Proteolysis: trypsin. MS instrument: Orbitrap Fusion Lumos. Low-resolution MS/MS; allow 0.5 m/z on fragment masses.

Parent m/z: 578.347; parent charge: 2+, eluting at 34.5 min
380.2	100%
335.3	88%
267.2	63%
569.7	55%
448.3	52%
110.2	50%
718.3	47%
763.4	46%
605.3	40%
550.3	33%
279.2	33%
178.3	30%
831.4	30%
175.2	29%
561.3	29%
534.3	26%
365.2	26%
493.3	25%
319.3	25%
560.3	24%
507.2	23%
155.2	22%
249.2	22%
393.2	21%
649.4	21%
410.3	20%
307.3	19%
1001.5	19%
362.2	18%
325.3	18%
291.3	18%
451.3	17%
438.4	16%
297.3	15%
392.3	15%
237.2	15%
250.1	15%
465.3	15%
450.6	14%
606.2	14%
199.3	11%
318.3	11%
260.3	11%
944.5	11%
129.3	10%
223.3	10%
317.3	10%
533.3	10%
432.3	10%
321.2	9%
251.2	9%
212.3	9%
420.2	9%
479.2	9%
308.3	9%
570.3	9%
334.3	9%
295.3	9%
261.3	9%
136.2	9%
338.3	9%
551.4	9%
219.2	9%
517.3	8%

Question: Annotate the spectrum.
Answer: precursor-H2O^2 at 569.7, y8 at 718.3, y7 at 605.3, y9 at 831.4, y1 at 175.2, y6 or b5-NH3 at 534.3, b1 at 155.2, a4 at 410.3, b3-H2O at 307.3, y11 at 1001.5, b3 at 325.3, b4 at 438.4, a3 at 297.3, y7 13C at 606.2, y10 at 944.5, b5-H2O at 533.3, b2 at 212.3, y4 or b4-H2O at 420.2, y6-NH3 at 517.3

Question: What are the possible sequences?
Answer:
1. (+26)-KGIILAGGSGTR	strong

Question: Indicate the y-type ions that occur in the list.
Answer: y1, y7, y8, y9, y10 and y11.

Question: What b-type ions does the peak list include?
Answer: b1, b2, b3 and b4.

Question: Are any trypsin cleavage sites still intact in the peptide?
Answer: 1 missed: after K1.